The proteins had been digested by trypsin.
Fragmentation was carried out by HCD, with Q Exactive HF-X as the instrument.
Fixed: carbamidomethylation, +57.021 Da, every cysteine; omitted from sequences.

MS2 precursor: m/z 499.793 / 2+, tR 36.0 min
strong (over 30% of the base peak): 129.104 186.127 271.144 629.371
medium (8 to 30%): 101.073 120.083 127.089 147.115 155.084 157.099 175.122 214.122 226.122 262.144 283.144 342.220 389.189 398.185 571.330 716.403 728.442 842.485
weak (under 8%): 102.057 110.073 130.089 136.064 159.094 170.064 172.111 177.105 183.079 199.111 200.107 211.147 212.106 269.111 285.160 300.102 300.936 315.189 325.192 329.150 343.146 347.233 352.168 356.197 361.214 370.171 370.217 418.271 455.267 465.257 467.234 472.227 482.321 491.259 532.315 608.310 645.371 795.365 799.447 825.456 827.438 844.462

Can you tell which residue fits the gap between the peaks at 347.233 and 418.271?
The step is 71.038; alanine (A) has residue mass 71.037 and matches it.

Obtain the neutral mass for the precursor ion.
With 1.00728 as the proton mass, (m/z − 1.00728) × 2 = 997.571 Da.

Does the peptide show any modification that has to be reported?
No, there is none to report.

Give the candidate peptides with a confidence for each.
{"GVNVPNASIK": "99%"}

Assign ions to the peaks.
129.10: a(2) | 130.09: y(1)-NH3 | 147.12: y(1) | 157.10: b(2) | 186.13: internal VN-CO | 212.11: internal PN | 214.12: internal VN | 271.14: b(3) | 283.14: internal PNA | 315.19: y(6)^2 | 342.22: a(4) | 347.23: y(3) | 370.22: b(4) | 418.27: y(4) | 532.32: y(5) | 629.37: y(6) | 728.44: y(7) | 825.46: y(8)-NH3 | 842.49: y(8)

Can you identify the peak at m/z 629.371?
You are looking at y(6) at m/z 629.371, which corresponds to the last 6 residues (PNASIK), charge 1+.

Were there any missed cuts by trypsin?
There are none.